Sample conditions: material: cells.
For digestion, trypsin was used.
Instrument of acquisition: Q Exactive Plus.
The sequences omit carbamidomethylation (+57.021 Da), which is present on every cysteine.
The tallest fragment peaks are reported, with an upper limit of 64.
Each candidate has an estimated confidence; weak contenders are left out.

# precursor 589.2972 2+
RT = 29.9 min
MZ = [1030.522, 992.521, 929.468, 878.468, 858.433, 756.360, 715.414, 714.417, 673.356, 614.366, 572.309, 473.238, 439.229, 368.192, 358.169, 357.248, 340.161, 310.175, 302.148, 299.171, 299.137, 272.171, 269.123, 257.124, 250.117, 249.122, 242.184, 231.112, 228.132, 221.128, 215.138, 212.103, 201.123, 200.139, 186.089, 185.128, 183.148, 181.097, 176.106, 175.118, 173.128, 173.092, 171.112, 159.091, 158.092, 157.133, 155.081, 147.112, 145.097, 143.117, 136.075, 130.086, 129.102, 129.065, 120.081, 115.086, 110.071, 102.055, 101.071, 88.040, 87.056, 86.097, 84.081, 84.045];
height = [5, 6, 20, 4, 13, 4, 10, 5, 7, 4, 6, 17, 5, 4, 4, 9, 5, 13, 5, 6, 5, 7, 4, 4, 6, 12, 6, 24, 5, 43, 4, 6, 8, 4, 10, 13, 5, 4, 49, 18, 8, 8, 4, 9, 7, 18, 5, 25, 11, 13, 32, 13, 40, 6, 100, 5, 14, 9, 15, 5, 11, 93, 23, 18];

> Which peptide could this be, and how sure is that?
FTAGQTVYYK
Reliability: very high

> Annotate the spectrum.
84.045 -> immonium Q-NH3 | 84.081 -> immonium K-NH3 | 101.071 -> immonium Q | 120.081 -> immonium F | 129.102 -> y(1)-H2O | 130.086 -> y(1)-NH3 | 136.075 -> immonium Y | 147.112 -> y(1) | 221.128 -> a(2) | 231.112 -> b(2)-H2O | 249.122 -> b(2) | 257.124 -> internal-AGQ | 302.148 -> b(3)-H2O | 310.175 -> y(2) | 358.169 -> internal-TAGQ | 473.238 -> y(3) | 572.309 -> y(4) | 673.356 -> y(5) | 858.433 -> y(7) | 929.468 -> y(8) | 1030.522 -> y(9)